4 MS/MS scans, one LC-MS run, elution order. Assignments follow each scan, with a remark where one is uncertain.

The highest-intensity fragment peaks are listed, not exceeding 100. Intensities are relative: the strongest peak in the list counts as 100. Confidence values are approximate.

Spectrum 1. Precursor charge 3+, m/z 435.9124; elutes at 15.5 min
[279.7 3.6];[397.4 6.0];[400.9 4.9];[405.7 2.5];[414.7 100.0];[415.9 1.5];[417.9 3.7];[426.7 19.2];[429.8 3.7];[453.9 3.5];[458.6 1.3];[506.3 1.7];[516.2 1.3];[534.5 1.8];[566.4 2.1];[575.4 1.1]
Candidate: no reliable match

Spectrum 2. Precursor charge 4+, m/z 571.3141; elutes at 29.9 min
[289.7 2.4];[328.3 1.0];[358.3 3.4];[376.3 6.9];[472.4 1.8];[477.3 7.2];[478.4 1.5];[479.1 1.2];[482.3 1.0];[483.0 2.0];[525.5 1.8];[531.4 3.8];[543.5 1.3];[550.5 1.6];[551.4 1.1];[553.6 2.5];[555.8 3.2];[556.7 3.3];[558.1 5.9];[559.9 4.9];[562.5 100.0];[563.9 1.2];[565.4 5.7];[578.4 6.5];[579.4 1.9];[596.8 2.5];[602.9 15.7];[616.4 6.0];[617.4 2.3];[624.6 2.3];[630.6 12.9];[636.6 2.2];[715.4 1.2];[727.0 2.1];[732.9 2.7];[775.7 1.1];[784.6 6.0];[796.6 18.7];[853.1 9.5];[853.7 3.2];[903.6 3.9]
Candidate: no reliable match

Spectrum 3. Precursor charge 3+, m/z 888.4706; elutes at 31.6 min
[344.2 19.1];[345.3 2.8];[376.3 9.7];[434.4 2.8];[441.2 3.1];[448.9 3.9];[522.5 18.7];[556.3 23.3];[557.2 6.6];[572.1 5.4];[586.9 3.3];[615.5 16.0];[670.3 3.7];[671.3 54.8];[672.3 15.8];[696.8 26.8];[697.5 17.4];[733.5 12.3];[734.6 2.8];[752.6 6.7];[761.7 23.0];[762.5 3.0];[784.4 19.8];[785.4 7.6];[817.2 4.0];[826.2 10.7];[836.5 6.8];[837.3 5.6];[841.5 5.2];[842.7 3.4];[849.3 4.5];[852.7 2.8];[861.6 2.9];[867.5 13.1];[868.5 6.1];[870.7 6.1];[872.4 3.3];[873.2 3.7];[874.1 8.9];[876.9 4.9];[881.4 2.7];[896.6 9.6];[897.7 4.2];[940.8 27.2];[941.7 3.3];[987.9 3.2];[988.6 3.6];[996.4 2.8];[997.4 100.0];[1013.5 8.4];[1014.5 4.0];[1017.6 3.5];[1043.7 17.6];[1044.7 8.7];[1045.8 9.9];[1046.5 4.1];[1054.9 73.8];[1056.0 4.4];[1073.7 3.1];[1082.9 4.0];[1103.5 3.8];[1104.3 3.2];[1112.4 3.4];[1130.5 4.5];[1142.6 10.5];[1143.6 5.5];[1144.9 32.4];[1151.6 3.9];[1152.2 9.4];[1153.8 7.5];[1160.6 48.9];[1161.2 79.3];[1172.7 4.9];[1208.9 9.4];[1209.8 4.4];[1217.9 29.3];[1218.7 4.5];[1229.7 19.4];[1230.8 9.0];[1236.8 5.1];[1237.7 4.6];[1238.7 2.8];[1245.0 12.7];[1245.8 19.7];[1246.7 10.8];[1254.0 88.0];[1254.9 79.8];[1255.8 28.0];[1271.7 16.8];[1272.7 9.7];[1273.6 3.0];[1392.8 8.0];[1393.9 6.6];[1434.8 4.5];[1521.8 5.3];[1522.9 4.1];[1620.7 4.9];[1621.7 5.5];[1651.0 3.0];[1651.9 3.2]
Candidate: unassigned

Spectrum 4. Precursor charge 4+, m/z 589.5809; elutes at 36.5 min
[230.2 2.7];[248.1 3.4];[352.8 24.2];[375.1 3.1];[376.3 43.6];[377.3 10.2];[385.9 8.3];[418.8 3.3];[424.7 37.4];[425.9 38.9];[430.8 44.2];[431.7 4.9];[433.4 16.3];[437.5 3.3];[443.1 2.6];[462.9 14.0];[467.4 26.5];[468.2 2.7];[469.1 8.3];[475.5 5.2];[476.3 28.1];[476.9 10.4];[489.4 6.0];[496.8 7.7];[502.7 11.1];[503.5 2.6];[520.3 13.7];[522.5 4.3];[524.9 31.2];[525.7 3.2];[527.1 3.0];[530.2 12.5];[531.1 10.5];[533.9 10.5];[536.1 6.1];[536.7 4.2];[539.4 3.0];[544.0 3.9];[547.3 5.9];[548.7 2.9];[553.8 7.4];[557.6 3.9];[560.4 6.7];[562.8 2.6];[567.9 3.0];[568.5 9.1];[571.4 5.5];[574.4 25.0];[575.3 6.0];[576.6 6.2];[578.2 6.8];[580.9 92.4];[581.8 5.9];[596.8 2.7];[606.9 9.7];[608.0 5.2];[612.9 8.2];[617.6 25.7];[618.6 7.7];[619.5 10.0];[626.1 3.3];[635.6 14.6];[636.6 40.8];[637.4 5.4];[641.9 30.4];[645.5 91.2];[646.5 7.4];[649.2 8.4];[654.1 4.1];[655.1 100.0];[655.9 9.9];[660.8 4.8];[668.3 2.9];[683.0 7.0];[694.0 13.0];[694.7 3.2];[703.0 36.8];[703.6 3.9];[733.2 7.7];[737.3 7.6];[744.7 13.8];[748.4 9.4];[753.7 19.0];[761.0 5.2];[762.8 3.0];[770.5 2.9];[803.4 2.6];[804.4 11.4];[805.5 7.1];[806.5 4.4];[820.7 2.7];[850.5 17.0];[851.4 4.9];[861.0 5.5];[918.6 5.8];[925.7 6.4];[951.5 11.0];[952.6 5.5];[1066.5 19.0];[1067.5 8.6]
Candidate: not identified

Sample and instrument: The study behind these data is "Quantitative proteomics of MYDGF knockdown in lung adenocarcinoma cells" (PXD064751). Biological source: Homo sapiens. Proteins were proteolysed with trypsin. MS instrument: Orbitrap Fusion Lumos | fragmentation: CID. The fragment scans are low resolution (about ±0.5 m/z).